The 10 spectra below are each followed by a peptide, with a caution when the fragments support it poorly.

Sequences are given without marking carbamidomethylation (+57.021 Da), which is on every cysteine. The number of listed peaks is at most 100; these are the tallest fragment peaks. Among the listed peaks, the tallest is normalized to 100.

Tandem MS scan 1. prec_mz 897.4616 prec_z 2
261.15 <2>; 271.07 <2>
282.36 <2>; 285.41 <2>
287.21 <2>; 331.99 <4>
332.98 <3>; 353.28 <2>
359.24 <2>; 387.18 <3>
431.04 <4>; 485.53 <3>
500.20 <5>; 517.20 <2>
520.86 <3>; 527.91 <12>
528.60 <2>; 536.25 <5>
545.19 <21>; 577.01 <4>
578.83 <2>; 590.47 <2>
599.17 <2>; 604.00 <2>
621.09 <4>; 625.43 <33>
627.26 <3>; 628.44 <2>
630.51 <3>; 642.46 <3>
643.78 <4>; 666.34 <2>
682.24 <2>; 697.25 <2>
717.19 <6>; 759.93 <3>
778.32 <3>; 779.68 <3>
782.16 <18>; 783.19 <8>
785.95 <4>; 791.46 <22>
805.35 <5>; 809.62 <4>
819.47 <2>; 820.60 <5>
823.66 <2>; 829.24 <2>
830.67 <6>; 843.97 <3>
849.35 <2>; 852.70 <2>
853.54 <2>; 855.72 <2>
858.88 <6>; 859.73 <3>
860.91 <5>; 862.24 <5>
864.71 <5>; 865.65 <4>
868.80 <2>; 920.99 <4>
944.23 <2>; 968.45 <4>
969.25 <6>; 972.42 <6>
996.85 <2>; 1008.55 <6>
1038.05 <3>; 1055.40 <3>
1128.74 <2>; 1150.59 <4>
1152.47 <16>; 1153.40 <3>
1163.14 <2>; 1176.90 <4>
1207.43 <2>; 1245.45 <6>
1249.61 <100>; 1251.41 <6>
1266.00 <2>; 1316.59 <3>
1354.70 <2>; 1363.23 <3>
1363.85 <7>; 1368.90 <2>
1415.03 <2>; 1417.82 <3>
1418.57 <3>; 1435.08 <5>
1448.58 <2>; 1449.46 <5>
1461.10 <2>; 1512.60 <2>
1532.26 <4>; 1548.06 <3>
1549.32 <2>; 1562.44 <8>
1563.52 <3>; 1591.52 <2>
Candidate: VLFANPPSSTYEEALR - 95%
Taxon: Mus musculus | Observed mass: 1792.909 Da
Labelled peaks:
1249.61	y11
625.43	y11(2+)
791.46	y14(2+)
545.19	b5
782.16	y14-H2O(2+)
1152.47	y10
527.91	y9(2+) or b5-NH3
968.45	y8
1055.40	y9
1418.57	b13-NH3
642.46	b6
1153.40	y10 13C
517.20	a5
359.24	y3

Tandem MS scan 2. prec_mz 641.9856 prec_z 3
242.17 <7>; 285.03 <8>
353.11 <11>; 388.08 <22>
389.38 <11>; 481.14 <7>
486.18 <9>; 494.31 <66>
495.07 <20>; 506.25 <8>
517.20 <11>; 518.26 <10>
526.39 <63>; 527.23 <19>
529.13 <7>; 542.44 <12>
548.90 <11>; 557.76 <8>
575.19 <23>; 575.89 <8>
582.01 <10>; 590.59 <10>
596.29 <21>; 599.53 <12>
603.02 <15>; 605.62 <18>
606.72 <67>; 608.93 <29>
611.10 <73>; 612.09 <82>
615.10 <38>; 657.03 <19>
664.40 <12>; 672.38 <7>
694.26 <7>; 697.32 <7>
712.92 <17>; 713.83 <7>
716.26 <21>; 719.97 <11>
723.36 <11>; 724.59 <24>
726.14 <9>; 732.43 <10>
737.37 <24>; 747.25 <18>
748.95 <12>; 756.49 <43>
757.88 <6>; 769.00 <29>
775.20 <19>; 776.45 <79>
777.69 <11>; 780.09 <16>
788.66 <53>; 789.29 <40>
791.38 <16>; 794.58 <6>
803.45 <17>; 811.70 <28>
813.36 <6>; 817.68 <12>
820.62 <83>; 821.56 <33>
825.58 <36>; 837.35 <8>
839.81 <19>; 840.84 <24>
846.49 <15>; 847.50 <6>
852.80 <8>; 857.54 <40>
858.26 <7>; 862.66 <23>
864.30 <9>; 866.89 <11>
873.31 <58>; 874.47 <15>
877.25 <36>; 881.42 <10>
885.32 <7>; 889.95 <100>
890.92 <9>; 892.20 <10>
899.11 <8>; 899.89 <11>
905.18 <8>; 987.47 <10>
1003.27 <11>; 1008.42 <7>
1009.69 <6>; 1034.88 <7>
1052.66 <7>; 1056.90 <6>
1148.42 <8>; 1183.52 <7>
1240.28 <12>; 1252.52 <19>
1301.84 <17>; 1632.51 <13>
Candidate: no reliable match
Observed mass: 1922.935 Da

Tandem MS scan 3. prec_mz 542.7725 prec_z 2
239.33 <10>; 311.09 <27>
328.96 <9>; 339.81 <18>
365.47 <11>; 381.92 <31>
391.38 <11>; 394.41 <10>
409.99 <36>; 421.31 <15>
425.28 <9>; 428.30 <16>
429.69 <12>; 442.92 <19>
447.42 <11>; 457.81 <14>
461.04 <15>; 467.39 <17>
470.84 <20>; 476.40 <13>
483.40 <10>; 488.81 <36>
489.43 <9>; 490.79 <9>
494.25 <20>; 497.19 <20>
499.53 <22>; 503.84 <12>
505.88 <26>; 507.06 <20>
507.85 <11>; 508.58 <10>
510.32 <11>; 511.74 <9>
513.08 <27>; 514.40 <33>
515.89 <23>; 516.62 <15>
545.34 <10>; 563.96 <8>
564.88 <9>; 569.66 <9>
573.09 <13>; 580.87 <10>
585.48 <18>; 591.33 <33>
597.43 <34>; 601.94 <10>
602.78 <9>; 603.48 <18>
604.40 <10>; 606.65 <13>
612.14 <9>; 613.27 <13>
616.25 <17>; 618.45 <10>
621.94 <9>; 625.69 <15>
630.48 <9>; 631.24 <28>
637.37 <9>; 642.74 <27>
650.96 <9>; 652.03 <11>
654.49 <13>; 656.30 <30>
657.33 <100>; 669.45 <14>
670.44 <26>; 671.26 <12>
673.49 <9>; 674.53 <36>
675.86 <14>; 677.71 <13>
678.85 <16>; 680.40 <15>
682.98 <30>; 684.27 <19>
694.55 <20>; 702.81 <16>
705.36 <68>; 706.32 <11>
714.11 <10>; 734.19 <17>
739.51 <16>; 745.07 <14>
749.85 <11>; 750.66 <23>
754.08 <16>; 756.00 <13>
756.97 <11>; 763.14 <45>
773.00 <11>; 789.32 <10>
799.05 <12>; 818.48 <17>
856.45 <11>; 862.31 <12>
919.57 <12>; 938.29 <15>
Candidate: EAQVYEAFK - 80%
Observed mass: 1083.530 Da
Labelled peaks:
657.33	y5
591.33	b5
311.09	b3-H2O
494.25	y4
428.30	b4

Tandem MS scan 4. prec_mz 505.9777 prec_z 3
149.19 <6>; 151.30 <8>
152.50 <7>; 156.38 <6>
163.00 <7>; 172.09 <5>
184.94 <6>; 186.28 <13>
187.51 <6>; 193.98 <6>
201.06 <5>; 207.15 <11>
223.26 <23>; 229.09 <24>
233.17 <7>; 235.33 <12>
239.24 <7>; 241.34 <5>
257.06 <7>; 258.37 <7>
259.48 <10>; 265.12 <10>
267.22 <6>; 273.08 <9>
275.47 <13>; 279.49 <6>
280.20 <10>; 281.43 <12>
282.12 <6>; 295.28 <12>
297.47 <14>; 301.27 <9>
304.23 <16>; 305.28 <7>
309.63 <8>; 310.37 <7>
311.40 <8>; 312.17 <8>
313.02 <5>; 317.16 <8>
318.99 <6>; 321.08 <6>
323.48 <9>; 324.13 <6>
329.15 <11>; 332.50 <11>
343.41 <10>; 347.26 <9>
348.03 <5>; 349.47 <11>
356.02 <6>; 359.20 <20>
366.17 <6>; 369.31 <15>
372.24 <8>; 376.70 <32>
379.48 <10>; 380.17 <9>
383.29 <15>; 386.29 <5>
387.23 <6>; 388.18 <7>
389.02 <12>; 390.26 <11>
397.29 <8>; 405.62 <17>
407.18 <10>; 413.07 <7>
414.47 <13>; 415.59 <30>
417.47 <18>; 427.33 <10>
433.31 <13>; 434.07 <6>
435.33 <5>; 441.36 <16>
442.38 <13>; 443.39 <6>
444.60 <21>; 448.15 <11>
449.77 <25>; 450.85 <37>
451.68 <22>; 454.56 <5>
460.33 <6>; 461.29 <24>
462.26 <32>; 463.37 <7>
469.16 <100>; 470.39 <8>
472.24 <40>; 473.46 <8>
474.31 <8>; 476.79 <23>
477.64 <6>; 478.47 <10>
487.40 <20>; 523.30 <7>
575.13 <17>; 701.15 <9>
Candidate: no confident match
Observed mass: 1514.911 Da

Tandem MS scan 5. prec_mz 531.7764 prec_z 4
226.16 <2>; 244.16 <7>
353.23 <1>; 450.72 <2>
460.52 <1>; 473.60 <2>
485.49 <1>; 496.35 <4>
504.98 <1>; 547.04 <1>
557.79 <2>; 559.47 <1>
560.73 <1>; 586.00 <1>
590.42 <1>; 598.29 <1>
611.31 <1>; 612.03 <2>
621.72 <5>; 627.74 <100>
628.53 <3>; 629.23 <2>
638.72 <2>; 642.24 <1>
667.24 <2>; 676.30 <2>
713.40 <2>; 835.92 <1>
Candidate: unassigned
Observed mass: 2123.076 Da

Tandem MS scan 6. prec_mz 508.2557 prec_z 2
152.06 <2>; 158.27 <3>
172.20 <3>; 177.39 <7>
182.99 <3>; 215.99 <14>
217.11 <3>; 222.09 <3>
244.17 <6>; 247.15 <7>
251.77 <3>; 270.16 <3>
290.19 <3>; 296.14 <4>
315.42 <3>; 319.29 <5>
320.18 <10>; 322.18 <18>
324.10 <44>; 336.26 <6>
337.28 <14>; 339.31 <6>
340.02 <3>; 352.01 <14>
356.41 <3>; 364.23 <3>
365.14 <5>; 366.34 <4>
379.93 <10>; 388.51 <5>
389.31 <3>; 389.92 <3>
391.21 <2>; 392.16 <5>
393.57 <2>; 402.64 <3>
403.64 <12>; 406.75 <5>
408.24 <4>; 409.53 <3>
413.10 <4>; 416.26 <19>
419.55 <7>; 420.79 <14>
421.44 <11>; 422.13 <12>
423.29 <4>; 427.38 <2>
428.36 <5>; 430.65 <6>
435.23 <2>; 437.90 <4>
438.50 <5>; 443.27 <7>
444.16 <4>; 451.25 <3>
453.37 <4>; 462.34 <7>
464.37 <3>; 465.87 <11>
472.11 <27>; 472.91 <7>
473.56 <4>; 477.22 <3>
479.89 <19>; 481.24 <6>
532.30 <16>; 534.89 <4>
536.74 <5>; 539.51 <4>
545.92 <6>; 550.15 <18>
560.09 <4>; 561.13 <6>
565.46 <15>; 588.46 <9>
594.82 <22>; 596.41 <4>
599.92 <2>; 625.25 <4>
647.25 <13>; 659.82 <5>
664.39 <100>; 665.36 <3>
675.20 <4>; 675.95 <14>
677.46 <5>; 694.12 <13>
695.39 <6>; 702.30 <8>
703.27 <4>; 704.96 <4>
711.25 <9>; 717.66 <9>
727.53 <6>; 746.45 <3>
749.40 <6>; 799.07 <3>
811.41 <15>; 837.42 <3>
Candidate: unassigned
Observed mass: 1014.497 Da

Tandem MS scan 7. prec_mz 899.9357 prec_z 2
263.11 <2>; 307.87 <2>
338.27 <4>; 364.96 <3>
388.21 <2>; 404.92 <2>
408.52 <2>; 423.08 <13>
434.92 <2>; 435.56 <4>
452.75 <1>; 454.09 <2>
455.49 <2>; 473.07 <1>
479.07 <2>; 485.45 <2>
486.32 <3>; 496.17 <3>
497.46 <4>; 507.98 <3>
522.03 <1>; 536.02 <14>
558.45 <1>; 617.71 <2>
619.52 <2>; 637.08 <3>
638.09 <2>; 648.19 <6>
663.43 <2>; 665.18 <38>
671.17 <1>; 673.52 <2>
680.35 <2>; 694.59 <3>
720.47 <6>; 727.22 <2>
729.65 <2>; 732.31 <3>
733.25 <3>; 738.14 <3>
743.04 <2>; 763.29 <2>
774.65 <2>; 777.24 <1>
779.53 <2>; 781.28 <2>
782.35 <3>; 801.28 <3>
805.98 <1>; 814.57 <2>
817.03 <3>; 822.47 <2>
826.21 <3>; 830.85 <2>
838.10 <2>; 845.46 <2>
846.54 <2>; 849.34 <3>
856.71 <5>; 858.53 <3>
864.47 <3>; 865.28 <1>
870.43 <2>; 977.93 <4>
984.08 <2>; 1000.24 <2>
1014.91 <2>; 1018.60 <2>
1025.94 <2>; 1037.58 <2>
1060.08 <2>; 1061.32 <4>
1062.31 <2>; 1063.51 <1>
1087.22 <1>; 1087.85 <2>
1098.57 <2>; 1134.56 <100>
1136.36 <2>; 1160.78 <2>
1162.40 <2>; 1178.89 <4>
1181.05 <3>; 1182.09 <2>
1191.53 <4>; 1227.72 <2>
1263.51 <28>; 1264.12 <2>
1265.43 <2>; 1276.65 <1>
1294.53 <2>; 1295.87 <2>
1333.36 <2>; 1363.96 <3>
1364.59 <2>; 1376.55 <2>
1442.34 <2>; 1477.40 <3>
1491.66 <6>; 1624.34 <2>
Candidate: not identified
Observed mass: 1797.857 Da

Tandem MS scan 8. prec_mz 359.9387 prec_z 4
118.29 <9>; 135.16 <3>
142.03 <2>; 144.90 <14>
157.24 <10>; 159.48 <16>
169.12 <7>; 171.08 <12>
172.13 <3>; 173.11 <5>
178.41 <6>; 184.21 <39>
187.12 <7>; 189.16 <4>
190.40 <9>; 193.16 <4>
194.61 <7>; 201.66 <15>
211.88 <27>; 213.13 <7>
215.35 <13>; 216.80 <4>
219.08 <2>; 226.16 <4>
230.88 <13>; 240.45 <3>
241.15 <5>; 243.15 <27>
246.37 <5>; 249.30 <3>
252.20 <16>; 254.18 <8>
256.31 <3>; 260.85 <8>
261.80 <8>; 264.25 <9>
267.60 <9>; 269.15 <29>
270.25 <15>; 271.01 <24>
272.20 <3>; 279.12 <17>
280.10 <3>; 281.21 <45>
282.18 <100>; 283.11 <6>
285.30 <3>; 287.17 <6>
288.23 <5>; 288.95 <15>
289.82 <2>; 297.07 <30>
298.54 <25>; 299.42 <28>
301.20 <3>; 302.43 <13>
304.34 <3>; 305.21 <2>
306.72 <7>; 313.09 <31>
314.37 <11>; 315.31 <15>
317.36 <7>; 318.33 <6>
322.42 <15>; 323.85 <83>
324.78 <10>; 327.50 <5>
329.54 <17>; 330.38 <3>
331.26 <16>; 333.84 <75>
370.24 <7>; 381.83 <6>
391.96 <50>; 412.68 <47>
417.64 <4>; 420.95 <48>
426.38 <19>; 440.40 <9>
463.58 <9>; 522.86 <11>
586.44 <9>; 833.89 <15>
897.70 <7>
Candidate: unassigned
Observed mass: 1435.726 Da

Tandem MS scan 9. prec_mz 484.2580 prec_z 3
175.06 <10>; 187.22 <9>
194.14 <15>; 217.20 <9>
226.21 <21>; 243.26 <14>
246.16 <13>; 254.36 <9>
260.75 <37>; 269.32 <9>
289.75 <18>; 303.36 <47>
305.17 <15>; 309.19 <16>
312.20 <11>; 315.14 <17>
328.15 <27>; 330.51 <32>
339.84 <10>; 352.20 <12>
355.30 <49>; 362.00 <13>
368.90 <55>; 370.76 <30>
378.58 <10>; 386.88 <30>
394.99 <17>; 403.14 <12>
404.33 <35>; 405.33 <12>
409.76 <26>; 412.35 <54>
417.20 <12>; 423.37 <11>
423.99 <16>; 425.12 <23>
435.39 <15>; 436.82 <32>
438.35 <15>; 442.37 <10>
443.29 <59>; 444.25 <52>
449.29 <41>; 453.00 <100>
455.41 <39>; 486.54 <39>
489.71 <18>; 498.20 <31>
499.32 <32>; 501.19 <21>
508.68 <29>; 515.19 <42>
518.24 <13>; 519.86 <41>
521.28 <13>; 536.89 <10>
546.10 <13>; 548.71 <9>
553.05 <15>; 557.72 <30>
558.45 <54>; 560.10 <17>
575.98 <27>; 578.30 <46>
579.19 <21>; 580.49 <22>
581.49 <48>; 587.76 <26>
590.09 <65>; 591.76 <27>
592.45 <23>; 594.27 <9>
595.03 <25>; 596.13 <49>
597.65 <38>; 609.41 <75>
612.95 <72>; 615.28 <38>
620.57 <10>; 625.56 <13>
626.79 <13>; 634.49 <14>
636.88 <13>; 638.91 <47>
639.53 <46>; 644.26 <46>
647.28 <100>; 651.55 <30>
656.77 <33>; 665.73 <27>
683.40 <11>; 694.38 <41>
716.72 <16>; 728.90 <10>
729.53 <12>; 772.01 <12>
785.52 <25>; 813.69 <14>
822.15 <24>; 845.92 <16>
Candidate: unidentified
Observed mass: 1449.752 Da

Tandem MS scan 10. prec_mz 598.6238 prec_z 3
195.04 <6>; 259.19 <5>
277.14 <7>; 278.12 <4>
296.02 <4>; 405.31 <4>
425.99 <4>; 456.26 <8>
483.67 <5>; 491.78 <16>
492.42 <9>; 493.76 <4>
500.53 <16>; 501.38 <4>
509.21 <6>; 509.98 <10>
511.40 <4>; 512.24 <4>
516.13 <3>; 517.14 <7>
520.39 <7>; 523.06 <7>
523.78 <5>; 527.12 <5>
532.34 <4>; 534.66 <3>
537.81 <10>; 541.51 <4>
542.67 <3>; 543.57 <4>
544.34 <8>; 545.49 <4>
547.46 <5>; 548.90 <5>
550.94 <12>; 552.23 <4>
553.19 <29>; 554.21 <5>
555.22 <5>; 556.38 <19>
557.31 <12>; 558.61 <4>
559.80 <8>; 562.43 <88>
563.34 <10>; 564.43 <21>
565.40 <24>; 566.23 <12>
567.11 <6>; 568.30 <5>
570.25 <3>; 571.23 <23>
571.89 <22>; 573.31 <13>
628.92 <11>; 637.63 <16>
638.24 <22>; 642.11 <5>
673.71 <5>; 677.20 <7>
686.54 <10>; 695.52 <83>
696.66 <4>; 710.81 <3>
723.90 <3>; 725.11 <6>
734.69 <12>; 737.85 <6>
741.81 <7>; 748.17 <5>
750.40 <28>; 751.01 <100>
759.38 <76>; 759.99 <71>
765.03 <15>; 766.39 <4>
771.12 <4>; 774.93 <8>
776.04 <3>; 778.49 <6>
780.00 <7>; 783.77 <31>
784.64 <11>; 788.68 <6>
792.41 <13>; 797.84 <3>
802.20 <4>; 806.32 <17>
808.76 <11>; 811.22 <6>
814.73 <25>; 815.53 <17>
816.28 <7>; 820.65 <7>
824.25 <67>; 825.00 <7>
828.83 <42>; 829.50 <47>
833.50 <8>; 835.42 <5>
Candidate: M[+15.9949]EQDEYALRSHSLAK - 90%
Taxon: Mus musculus | Observed mass: 1792.850 Da
Labelled peaks:
695.52	y12(2+)
759.38	y13(2+)
824.25	y14(2+) or b14(2+)
638.24	y11(2+)
491.78	y9(2+)
573.31	y10(2+)
456.26	y8(2+)
277.14	b2

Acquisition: The sample was sourced from Mus musculus. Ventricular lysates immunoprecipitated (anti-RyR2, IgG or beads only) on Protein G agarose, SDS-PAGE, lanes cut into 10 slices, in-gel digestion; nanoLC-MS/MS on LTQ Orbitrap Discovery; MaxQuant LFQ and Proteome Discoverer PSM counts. Sample conditions: material: heart ventricle lysate. Proteins were subjected to digestion with trypsin. Data were collected with CID fragmentation on LTQ Orbitrap Discovery. Fragment masses are of low resolution, good to about 0.5 m/z.